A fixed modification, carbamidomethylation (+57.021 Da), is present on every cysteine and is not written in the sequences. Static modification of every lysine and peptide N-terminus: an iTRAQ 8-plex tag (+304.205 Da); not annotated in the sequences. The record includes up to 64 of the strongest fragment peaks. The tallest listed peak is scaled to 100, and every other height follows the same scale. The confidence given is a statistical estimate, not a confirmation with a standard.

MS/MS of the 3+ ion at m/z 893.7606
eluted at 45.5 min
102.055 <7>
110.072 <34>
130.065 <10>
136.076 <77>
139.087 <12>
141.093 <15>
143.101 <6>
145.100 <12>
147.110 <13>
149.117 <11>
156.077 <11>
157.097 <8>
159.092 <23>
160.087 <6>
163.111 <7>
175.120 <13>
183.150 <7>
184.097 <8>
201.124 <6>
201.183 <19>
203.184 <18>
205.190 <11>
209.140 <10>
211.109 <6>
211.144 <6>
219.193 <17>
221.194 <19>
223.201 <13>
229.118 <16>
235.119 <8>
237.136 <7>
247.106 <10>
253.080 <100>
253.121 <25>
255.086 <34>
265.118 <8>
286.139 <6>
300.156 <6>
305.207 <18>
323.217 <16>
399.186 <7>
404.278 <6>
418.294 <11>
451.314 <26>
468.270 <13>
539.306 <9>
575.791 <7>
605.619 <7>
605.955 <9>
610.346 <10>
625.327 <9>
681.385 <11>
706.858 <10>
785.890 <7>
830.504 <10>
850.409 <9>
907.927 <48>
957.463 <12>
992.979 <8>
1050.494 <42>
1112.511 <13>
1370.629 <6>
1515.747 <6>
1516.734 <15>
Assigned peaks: 253.12 [y2+ +YA], 418.29 [b1+ +L], 575.79 [b8++], 625.33 [b9++ +V], 706.86 [b10++ +Y], 785.89 [b12++ +SA], 850.41 [b13++ +E], 907.93 [b14++ +D], 957.46 [b15++ +V], 992.98 [b16++ +A], 1050.49 [b17++ +D], 286.14 [internal DVA], 102.06 [immonium E], 110.07 [immonium H], 136.08 [immonium Y]
Proposed peptide: LGSYSSNHVYSAEDVADVVEYA
Assignment confidence: 99%
Elemental formula: C111[13C]7H175N28[15N]O42
Matched intensity: 32%
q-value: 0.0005
Neutral mass: 2678.260 Da
Order taken from the database: G2-H8, S11-A12, V18-E20, Y21-A22

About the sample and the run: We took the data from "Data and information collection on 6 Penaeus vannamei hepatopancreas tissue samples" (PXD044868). The sample derives from Penaeus vannamei. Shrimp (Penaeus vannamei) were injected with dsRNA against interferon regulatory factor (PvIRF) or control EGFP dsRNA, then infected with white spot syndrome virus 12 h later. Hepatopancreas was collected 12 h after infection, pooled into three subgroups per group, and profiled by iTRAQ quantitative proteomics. Experimental condition: material: hepatopancreas; treatment: white spot syndrome virus infection; time: 12 h post infection. Proteins were cut into peptides with trypsin. The instrument in this experiment was Q Exactive HF.